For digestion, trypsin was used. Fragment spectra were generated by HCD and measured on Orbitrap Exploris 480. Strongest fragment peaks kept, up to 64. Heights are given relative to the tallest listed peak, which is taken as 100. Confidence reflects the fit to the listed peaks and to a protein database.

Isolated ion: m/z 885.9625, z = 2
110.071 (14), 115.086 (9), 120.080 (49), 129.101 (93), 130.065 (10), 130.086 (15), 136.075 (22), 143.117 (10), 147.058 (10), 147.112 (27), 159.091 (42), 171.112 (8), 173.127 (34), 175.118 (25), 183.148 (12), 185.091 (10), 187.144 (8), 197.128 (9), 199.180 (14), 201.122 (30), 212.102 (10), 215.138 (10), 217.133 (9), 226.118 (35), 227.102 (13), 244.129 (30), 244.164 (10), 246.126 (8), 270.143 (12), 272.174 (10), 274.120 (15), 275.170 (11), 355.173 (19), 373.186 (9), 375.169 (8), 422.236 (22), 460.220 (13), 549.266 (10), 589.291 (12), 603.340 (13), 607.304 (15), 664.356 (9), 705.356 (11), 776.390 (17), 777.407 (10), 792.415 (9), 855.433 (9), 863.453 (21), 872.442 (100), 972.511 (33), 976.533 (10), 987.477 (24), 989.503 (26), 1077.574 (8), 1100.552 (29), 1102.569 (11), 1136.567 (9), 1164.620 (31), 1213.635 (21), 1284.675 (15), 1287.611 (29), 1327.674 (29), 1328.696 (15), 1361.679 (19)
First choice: SLDKYSTIAQEIFGAK (almost certain, 99%)
Modified residues: none; Chemical formula: C80H127N19O26; Calculated mass: 1769.9200 Da; Precursor mass error: -5.4 ppm; Cleavages seen: 12 of 15; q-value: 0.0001; Precursor neutral mass: 1769.910 Da; Residues the ladder does not order: S1-L2, D3-K4, E11-I12
Ions assigned:
147.112	y1
275.170	y3
422.236	y4
664.356	y6
792.415	y7
863.453	y8
976.533	y9
1077.574	y10
1164.620	y11
1327.674	y12
201.122	b2
607.304	b5
777.407	b14^2+
129.101	y1-H2O
130.086	y1-NH3
589.291	b5-H2O
173.127	a2
120.080	imm. F
136.075	imm. Y
Looks chimeric with: VSWLGEEPVAGVWSEK [z=2] - b3 373.186, y6 705.356, y7 776.390, y9 972.511, y12 1287.611